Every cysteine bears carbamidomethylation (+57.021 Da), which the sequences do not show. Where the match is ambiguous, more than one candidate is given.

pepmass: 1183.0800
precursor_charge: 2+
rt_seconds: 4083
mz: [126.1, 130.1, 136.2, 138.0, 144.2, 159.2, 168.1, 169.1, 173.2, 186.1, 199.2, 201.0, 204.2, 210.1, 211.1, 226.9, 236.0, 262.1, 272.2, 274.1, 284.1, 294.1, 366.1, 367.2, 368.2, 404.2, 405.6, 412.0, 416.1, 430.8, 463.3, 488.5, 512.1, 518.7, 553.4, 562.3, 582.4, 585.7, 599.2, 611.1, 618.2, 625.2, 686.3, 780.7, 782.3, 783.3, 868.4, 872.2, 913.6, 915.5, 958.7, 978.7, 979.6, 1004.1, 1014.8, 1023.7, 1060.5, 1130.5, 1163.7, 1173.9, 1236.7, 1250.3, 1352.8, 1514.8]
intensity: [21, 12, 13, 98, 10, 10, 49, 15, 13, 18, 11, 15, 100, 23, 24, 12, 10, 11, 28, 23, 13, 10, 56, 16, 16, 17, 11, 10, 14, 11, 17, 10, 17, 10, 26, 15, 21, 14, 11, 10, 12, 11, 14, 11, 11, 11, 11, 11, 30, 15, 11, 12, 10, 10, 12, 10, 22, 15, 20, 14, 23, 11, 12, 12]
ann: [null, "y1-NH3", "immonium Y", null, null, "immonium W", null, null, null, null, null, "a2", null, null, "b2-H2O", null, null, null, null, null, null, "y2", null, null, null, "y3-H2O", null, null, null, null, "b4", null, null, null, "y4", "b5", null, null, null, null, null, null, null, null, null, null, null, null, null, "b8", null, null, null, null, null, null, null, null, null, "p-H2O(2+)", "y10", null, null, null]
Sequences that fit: {"EVYAVTHDLTPTEGWIMQFK": "high"}
PTMs: none | Molecular formula: C109H161N25O32S | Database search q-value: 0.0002 | Order taken from the database: E1-A4, T6-D8, L9-T10, P11-I16, M17-Q18, F19-K20

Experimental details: The origin of the sample is Homo sapiens. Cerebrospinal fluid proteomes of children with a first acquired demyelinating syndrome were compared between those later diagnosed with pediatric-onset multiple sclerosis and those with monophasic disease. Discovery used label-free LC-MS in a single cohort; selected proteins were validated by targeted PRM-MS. Recorded for this sample: material: cerebrospinal fluid; time: first demyelinating attack. Proteins were cut into peptides with trypsin. MS used: Orbitrap Fusion. Fragment masses are of low resolution, good to about 0.5 m/z.